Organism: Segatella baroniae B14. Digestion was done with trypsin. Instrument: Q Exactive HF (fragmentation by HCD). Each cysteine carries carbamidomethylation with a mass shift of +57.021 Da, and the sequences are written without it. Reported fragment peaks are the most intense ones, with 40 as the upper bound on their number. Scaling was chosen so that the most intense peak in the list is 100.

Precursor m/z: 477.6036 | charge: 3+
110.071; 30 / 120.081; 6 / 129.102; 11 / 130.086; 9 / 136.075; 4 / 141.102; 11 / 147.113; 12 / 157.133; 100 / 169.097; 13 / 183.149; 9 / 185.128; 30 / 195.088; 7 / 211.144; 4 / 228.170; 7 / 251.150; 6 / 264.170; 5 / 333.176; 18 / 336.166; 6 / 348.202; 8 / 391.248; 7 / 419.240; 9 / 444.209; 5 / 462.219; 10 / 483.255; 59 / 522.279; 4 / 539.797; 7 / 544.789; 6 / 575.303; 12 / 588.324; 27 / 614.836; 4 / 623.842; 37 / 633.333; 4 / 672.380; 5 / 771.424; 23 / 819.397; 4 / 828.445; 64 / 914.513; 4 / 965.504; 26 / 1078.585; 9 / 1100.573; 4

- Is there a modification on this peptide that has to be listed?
  Nope.

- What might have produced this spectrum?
  AIAPLHGPVLEGEK (0.99)

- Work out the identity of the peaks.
  y1: 147.113
y3: 333.176
y4: 462.219
y5: 575.303
y7: 771.424
y8: 828.445
y9: 965.504
y9^2: 483.255
y10: 1078.585
y10^2: 539.797
y11^2: 588.324
y12^2: 623.842
b2: 185.128
y1-H2O: 129.102
y1-NH3: 130.086
y4-H2O: 444.209
y12-H2O^2: 614.836
a2: 157.133
a3: 228.170
int(AP-CO): 141.102
int(AP): 169.097
int(PL-CO): 183.149
int(HG): 195.088
int(PL): 211.144
int(LH): 251.150
int(PLH): 348.202
int(APLH): 419.240
immonium H: 110.071

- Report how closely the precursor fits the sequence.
  Calculated m/z 477.6049 implies an error of -2.8 ppm.

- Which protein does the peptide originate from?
  Flavodoxin (fprA, D8DST4), residues 215 to 228.